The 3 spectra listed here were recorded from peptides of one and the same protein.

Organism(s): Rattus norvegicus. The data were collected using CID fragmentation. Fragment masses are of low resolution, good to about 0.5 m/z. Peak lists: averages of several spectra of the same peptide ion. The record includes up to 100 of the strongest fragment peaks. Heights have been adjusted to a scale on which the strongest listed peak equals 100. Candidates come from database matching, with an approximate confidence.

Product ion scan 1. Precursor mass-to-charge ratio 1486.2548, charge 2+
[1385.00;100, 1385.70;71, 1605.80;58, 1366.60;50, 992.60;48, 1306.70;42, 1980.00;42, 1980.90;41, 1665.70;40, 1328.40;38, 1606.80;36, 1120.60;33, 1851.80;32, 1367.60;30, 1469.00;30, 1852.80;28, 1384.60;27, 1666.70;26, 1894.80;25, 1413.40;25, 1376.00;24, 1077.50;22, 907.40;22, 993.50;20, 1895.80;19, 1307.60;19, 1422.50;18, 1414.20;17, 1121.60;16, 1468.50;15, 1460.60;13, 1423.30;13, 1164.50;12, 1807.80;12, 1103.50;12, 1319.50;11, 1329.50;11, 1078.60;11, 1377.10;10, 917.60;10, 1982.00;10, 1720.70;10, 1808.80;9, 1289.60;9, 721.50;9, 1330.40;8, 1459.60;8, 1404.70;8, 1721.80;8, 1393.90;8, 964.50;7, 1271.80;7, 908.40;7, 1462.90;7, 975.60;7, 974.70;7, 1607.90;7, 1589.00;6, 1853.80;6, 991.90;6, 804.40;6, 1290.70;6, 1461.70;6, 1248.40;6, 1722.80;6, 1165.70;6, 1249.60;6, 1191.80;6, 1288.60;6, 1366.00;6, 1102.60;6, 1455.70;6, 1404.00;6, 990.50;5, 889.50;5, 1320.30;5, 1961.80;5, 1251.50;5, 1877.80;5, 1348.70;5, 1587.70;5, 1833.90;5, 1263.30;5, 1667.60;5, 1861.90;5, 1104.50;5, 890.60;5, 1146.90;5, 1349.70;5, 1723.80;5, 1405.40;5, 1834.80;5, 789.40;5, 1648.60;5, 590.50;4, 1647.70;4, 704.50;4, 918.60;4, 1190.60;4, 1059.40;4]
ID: GKQYLMWGLSSDLWGEKPNTSYIIGK (high)
Interpreted peaks:
| m/z | ion |
|---|---|
| 721.50 | b6 |
| 889.50 | b7-H2O |
| 907.40 | b7 |
| 908.40 | b7 isotope |
| 964.50 | b8 |
| 992.60 | y9 |
| 993.50 | y9 isotope |
| 1059.40 | b9-H2O |
| 1077.50 | b9 |
| 1078.60 | b9 isotope |
| 1102.60 | y10-H2O |
| 1103.50 | y10-NH3 |
| 1104.50 | y10-NH3 isotope |
| 1120.60 | y10 |
| 1121.60 | y10 isotope |
| 1164.50 | b10 |
| 1165.70 | b10 isotope |
| 1249.60 | y11 |
| 1251.50 | b11 |
| 1288.60 | y12-H2O |
| 1289.60 | y12-NH3 |
| 1290.70 | y12-NH3 isotope |
| 1306.70 | y12 |
| 1307.60 | y12 isotope |
| 1328.40 | b23++ |
| 1348.70 | b12-H2O |
| 1366.60 | b12 |
| 1367.60 | b12 isotope |
| 1384.60 | b24++ or y24-H2O++ |
| 1413.40 | b25++ |
| 1605.80 | y14 |
| 1606.80 | y14 isotope |
| 1647.70 | b14-H2O |
| 1648.60 | b14-H2O isotope |
| 1665.70 | b14 |
| 1666.70 | b14 isotope |
| 1720.70 | y15 |
| 1721.80 | y15 isotope |
| 1722.80 | b15 |
| 1723.80 | b15 isotope |
| 1807.80 | y16 |
| 1808.80 | y16 isotope |
| 1833.90 | b16-H2O |
| 1851.80 | b16 |
| 1852.80 | b16 isotope |
| 1877.80 | y17-NH3 |
| 1894.80 | y17 |
| 1895.80 | y17 isotope |
| 1980.00 | b17 |
| 1980.90 | b17 isotope |

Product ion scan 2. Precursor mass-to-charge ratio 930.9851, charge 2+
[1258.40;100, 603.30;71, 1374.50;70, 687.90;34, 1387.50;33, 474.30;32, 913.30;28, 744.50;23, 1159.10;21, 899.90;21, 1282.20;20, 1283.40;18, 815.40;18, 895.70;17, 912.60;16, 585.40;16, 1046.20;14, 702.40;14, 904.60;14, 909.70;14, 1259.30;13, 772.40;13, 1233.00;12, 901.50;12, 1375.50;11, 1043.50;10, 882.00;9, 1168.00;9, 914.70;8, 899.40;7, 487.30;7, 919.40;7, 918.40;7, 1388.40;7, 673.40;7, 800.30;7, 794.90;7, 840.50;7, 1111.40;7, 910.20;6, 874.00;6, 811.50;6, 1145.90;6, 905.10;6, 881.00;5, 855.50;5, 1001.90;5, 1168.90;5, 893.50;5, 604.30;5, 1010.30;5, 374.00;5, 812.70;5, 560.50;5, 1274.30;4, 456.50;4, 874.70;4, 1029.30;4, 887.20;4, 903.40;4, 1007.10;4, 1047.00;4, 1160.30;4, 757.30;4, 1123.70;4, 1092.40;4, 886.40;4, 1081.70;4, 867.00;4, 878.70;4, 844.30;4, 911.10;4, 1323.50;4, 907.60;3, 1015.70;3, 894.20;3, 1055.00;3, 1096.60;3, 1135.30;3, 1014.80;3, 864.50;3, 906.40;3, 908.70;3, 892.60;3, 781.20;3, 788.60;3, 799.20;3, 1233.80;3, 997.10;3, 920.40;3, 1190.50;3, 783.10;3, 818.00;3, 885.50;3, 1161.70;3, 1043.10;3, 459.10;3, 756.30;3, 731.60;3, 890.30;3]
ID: E[Glu->pyro-Glu]YVLPSFEVLVEPTEK (high)
Interpreted peaks:
| m/z | ion |
|---|---|
| 374.00 | b3 |
| 459.10 | a4 |
| 474.30 | y4 |
| 603.30 | y5 |
| 604.30 | y5 isotope |
| 687.90 | y12++ |
| 702.40 | y6 |
| 744.50 | y13++ |
| 800.30 | b7-H2O |
| 815.40 | y7 |
| 1043.50 | y9 |
| 1046.20 | b9 |
| 1047.00 | b9 isotope |
| 1190.50 | y10 |
| 1258.40 | b11 |
| 1259.30 | b11 isotope |
| 1374.50 | y12 |
| 1375.50 | y12 isotope |
| 1387.50 | b12 |
| 1388.40 | b12 isotope |

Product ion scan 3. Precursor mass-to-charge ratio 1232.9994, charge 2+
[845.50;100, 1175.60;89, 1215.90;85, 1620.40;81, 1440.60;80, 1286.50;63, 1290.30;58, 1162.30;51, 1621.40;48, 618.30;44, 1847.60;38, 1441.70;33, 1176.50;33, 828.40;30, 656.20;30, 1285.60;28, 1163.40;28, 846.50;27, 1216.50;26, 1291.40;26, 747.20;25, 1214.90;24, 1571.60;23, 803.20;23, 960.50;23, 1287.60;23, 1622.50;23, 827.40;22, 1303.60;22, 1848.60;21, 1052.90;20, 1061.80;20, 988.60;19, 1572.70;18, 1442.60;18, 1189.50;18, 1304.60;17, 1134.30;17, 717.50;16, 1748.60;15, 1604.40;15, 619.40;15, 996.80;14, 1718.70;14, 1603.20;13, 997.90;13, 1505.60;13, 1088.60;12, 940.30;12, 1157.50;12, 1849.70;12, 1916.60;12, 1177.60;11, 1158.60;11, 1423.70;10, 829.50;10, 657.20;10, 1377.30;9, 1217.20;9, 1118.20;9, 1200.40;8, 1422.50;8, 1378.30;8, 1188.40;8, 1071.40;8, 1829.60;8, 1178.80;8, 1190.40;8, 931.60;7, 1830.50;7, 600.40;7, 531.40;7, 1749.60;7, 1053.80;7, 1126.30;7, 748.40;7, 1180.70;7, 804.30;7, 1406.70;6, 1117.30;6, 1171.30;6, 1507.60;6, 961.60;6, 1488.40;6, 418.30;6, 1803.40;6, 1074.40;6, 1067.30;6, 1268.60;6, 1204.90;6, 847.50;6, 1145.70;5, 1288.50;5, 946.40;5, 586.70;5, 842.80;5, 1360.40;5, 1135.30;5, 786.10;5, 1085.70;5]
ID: C[Pyro-carbamidomethyl]AEENC[Carbamidomethyl]FMHQSQDQVSLNER (high)
Interpreted peaks:
| m/z | ion |
|---|---|
| 418.30 | y3 |
| 531.40 | y4 |
| 600.40 | y5-H2O |
| 618.30 | y5 |
| 619.40 | y5 isotope |
| 717.50 | y6 |
| 747.20 | b6 |
| 827.40 | y7-H2O |
| 828.40 | y7-NH3 |
| 829.50 | y7-NH3 isotope |
| 845.50 | y7 |
| 846.50 | y7 isotope |
| 960.50 | y8 |
| 961.60 | y8 isotope |
| 996.80 | y16++ |
| 1071.40 | y9-NH3 |
| 1088.60 | y9 |
| 1134.30 | a9 |
| 1157.50 | y10-H2O |
| 1158.60 | y10-H2O isotope |
| 1162.30 | b9 |
| 1163.40 | b9 isotope |
| 1175.60 | y10 |
| 1176.50 | y10 isotope |
| 1285.60 | y11-H2O |
| 1290.30 | b10 |
| 1291.40 | b10 isotope |
| 1303.60 | y11 |
| 1304.60 | y11 isotope |
| 1360.40 | b11-NH3 |
| 1377.30 | b11 |
| 1378.30 | b11 isotope |
| 1440.60 | y12 |
| 1441.70 | y12 isotope |
| 1488.40 | b12-NH3 |
| 1505.60 | b12 |
| 1571.60 | y13 |
| 1572.70 | y13 isotope |
| 1620.40 | b13 |
| 1621.40 | b13 isotope |
| 1718.70 | y14 |
| 1748.60 | b14 |
| 1749.60 | b14 isotope |
| 1829.60 | b15-H2O |
| 1847.60 | b15 |
| 1848.60 | b15 isotope |
| 1916.60 | b16-H2O |

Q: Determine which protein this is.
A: Complement C3 (C3, P01026).